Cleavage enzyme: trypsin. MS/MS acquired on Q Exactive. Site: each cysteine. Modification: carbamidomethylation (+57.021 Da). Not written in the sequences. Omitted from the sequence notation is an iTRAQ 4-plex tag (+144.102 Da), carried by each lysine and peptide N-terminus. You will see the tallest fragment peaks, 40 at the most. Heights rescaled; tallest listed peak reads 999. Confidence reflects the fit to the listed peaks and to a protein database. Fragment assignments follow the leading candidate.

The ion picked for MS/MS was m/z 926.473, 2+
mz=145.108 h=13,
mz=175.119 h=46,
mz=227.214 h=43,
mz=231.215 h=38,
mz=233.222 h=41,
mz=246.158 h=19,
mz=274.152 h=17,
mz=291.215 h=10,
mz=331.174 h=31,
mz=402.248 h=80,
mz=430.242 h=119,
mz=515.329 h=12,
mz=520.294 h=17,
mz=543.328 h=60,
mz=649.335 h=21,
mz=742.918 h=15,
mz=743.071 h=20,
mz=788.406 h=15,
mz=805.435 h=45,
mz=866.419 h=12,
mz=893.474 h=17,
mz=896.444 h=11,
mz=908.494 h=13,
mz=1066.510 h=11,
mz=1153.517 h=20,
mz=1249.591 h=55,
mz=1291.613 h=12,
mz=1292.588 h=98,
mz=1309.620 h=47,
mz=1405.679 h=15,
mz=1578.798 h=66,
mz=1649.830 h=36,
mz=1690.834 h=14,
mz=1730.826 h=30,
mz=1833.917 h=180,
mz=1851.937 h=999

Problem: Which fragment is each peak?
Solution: [(1851.937, "parent"), (430.242, "b3"), (1292.588, "y10-NH3"), (402.248, "a3"), (1578.798, "y13"), (543.328, "b4"), (1309.620, "y10"), (175.119, "y1"), (805.435, "y6"), (331.174, "b2"), (649.335, "y5"), (246.158, "a1"), (520.294, "y4"), (274.152, "b1"), (788.406, "y6-NH3"), (1405.679, "y11-NH3"), (145.108, "intact tag"), (515.329, "a4"), (1291.613, "y10-H2O")]

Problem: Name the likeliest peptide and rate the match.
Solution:
1) EGVLPEYDRETMLR (almost certain, 99%)

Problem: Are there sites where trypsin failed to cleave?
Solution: Yes, 1; the enzyme did not cut after R9.

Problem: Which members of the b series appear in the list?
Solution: b1, b2, b3 and b4.